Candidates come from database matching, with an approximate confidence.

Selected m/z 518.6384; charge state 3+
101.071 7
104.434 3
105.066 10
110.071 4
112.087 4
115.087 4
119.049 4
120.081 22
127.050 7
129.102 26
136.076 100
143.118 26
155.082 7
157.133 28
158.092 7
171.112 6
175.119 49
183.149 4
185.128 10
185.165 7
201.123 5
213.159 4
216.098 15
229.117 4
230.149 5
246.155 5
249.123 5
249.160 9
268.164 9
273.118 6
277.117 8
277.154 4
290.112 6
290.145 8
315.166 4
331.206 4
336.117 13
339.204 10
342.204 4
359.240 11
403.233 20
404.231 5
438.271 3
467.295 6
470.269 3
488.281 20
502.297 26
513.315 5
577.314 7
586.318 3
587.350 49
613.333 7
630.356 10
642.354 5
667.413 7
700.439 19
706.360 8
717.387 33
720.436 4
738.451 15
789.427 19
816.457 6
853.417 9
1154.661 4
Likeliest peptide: GLTKPGLAVSQVIDR 99%
Elemental formula: C68H120N20O21
Theoretical neutral mass: 1552.8937 Da
Error: -0.2 ppm
Cleavages seen: 11 of 14
Source protein: LysR substrate-binding domain protein (L490_3507, A0ABR4RK61)
Residues whose order the peaks leave open: G1-L2, T3-K4, G6-L7
Annotation: 175.12 (y1), 717.39 (y6), 502.30 (y4), 143.12 (a2), 403.23 (y3), 738.45 (b8), 339.20 (internal PGLA), 630.36 (y5), 249.16 (b5++), 268.16 (internal PGL), 290.15 (y2), 158.09 (y1-NH3), 667.41 (b7), 101.07 (immonium Q), 613.33 (y5-NH3), 171.11 (b2), 273.12 (y2-NH3), 816.46 (y7), 1154.66 (y11), 720.44 (b8-H2O), 315.17 (internal VSQ), 112.09 (immonium R-NH3), 438.27 (internal PGLAV)

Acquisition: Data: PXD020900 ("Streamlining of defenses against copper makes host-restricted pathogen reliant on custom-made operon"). The biological material was derived from Bordetella bronchiseptica. The sample: material: cells; medium: Stainer-Scholte medium. Cleaved with trypsin. The peptides were measured on Q Exactive.